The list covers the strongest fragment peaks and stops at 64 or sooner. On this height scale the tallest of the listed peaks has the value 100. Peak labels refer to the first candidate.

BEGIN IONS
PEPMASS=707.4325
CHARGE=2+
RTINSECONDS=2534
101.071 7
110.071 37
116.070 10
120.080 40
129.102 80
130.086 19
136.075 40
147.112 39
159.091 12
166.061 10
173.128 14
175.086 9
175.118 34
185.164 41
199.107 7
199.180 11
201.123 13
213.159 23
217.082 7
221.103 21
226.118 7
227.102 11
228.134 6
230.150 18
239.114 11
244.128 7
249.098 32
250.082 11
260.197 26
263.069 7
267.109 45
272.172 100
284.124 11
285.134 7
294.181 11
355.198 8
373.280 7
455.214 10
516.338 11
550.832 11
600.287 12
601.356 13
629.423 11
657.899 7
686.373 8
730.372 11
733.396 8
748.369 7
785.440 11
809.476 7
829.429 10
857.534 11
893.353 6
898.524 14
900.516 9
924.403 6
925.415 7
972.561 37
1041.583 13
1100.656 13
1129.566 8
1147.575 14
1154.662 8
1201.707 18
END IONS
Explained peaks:
m/z 147.112: y1+
m/z 260.197: y2+
m/z 373.280: y3+
m/z 516.338: y4+
m/z 629.423: y5+
m/z 857.534: y7+
m/z 972.561: y8+
m/z 1100.656: y9+
m/z 550.832: y9++
m/z 1201.707: y10+
m/z 601.356: y10++
m/z 657.899: y11++
m/z 213.159: b2+
m/z 785.440: b7+
m/z 898.524: b8+
m/z 1041.583: b9+
m/z 1154.662: b10+
m/z 129.102: y1-H2O+
m/z 130.086: y1-NH3+
m/z 185.164: a2+
Possible sequences:
#1 VLTKDDIIE[+14.0157]IIK [0.90]
Error: +1.0 ppm | Share of listed intensity explained: 38% | Bond coverage: 10 of 11 | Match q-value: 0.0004 | Protein match: DNA-directed RNA polymerase subunit beta (rpoB, A0A2D3LHQ5) | Organism: Prevotella intermedia | Measured neutral mass: 1412.850 Da | Residues whose order the peaks leave open: D6-I7

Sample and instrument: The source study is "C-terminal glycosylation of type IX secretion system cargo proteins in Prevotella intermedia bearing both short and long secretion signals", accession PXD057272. The sample was sourced from Prevotella intermedia ATCC 25611 = DSM 20706. The sample: strain: ATCC 25611; medium: brain-heart infusion and tryptic soy broth with hemin, vitamin K and cysteine; time: 24 h growth. Proteins were cut into peptides with trypsin. The instrument in this experiment was Orbitrap Fusion Lumos.